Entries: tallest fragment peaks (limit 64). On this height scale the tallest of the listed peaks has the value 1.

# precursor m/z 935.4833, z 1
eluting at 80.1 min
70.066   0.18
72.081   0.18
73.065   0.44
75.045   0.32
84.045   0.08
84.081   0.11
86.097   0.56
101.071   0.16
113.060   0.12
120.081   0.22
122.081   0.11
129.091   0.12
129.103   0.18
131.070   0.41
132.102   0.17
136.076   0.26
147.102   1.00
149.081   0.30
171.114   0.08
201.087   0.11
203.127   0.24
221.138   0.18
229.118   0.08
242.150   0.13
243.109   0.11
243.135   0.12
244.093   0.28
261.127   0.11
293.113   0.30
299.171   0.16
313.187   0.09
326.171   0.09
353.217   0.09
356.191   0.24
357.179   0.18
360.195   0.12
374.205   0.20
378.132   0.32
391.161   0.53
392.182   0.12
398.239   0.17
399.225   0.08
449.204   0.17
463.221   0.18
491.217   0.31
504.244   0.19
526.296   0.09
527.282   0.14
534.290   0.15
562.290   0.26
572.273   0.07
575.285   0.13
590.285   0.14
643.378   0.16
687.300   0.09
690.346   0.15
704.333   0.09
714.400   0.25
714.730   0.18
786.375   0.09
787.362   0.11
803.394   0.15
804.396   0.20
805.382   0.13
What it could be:
1) YEVGLQNL (confident, 99%)
Modifications: none
Chemical formula: C42H66N10O14
Monoisotopic mass: 934.4760 Da
Intensity explained: 33%
Bond coverage: 6 of 7
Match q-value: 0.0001
Protein match: ATPase MORC2 (MORC2, Q9Y6X9)
Protein positions: 954-961
Neutral mass: 934.476 Da
Residues the ladder does not order: Y1-E2
Labelled peaks: immonium V (72.081), immonium E-H2O (84.045), immonium L/I (86.097), immonium Q (101.071), y1 (132.102), immonium Y (136.076), b2 (293.113), int(GLQ) (299.171), y3-H2O (356.191), y3 (374.205), b3 (392.182), int(VGLQ) (398.239), int(EVGL) (399.225), b4 (449.204), y5-NH3 (527.282), a5 (534.290), b5 (562.290), y6 (643.378), b6 (690.346), b7-H2O (786.375), b7-NH3 (787.362), b7 (804.396)

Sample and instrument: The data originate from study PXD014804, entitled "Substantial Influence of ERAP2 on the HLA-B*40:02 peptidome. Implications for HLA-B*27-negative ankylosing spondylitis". Material from Homo sapiens was analysed. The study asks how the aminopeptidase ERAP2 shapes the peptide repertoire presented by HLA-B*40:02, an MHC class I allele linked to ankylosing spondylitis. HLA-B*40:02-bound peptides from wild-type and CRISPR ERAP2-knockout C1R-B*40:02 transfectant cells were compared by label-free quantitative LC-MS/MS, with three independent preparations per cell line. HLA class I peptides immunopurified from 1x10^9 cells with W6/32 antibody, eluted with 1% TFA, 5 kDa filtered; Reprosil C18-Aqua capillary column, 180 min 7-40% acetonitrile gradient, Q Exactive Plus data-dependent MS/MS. Sample details: strain: HMy2.C1R transfected with HLA-B*40:02; material: B lymphoblastoid cells; extract: HLA class I-bound peptides (W6/32 immunoaffinity, acid elution). Note that the peptides were measured with no protease digestion. Fragment ions were generated by HCD.